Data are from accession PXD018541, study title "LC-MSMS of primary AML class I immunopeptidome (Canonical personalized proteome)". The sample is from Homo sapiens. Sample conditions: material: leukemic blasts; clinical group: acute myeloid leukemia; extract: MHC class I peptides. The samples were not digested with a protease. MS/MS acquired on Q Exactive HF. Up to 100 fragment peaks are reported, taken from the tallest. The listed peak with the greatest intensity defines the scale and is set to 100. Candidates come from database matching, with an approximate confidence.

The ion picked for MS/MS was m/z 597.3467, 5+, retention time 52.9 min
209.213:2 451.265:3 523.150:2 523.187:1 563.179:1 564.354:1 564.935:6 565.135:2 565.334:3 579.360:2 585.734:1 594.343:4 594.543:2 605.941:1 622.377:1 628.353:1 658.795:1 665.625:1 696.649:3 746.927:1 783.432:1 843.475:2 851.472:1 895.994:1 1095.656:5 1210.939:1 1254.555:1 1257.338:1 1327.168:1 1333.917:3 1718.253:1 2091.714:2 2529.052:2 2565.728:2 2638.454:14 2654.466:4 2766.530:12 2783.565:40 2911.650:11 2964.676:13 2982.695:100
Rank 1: AKKQKQNRPIPQWIRMKTGNKIRY (90%)
Mods: none; Formula: C133H224N44O32S; Theoretical neutral mass: 2981.6974 Da; Mass error: -0.1 ppm; Backbone bonds with an ion: 7 of 23; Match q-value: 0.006; Residues whose order the peaks leave open: K3-I10, P11-Q12, W13-K17, T18-N20, I22-Y24
Interpreted peaks:
m/z 2982.70: parent+
m/z 2783.57: y22+
m/z 2638.45: y21-NH3+
m/z 2766.53: y22-NH3+
m/z 2911.65: y23+
m/z 451.27: y3+
m/z 579.36: y4+
m/z 895.99: y14++
m/z 783.43: y12++
m/z 851.47: y7+